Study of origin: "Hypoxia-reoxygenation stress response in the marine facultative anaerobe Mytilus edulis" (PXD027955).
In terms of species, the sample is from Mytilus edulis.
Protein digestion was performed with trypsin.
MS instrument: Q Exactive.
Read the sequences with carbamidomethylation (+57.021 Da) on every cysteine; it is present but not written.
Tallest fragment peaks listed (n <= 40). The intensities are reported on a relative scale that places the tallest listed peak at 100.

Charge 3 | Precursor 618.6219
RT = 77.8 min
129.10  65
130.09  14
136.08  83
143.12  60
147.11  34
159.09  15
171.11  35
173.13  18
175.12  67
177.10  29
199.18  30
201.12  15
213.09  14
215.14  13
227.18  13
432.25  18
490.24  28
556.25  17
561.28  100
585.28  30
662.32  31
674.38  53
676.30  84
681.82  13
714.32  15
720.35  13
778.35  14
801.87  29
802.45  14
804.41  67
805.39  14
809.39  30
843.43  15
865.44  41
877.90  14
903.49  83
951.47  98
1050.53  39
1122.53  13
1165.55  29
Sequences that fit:
* VAQENM[+15.9949]DVFKDAWER [99%]
Error: +1.3 ppm | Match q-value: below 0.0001 | Taxon: Mytilus edulis | Order taken from the database: E4-M6, W13-E14
Labelled peaks: y4 561.28 | y7 951.47 | y5 676.30 | y1 175.12 | y6 804.41 | a2 143.12 | y8 1050.53 | b2 171.11 | y9 1165.55 | y3 490.24 | imm W 159.09 | y14^2 877.90 | y12^2 778.35